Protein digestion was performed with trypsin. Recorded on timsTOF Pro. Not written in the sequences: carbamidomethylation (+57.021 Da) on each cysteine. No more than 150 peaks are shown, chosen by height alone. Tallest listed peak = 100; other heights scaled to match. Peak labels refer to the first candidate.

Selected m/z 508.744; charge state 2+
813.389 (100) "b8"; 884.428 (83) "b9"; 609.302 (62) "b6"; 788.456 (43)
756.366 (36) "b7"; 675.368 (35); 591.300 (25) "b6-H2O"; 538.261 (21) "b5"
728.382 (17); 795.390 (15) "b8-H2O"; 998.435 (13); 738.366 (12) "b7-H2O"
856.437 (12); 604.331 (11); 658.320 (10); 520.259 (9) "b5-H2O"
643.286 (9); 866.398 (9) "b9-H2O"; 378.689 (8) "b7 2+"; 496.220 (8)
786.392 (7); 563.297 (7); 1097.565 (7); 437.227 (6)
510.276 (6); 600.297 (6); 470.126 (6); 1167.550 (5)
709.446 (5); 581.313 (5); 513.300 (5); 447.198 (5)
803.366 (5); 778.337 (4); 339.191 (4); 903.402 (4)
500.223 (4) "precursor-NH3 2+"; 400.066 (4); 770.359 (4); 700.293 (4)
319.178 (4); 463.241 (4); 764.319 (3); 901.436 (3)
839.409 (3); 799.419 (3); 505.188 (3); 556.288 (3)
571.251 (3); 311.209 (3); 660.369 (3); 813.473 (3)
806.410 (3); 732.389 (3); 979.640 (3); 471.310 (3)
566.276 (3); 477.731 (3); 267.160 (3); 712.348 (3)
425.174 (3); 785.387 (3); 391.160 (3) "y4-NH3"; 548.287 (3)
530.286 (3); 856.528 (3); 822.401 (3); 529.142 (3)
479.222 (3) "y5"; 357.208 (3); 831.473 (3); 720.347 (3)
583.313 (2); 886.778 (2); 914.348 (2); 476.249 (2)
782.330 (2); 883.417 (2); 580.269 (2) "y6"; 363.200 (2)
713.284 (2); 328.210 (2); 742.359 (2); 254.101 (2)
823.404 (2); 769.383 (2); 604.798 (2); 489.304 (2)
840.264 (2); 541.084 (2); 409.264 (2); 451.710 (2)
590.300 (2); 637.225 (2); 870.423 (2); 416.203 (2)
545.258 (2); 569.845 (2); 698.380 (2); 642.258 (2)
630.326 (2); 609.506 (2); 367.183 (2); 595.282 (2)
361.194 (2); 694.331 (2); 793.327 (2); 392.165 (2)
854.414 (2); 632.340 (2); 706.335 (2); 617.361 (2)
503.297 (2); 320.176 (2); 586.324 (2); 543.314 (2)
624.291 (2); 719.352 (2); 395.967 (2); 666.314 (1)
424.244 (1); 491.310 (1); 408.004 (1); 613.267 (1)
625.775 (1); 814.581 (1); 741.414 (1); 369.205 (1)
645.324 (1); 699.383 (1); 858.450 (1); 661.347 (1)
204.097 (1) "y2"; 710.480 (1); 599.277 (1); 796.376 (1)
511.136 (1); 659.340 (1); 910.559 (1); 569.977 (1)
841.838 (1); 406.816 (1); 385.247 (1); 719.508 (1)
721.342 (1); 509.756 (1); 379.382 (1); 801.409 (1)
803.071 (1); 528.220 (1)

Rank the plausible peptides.
HDIATAFGAN
Reliability: 99%
Other possibilities: none close

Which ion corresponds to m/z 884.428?
The peak at m/z 884.428 belongs to b9, i.e. the first 9 residues (HDIATAFGA), charge 1+.

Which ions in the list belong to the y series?
y2, y5 and y6.